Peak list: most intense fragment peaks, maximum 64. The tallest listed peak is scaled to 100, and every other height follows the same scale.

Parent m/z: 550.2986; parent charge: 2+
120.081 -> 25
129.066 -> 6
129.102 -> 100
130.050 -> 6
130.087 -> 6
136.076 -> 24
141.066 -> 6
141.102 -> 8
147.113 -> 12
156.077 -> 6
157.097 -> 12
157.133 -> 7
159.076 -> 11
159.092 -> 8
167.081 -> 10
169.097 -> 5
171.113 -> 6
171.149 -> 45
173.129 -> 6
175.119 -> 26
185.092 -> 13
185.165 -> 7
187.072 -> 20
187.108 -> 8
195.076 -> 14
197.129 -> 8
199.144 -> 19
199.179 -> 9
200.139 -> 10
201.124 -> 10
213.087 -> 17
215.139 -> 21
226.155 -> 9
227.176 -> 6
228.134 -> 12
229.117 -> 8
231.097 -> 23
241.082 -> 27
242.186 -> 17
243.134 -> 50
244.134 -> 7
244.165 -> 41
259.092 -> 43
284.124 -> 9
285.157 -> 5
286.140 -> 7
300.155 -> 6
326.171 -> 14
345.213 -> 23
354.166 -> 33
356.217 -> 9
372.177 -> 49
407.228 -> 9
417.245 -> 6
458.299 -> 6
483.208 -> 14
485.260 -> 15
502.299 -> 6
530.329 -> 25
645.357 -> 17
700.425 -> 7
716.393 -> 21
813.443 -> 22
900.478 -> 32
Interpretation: EELEELIKP
Match confidence: doubtful
Observed mass: 1098.583 Da
Peak annotations: {"y2-H2O": 226.16, "a2": 231.10, "b2-H2O": 241.08, "y2": 244.17, "b2": 259.09, "b3-H2O": 354.17, "internal-ELI": 356.22, "b3": 372.18, "b4-H2O": 483.21, "internal-LEEL": 485.26}

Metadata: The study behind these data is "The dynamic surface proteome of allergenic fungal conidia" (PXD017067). Recorded for this sample: organism: Alternaria alternata; material: resting conidia. The digesting enzyme was trypsin. Tandem mass spectra were obtained on Q Exactive.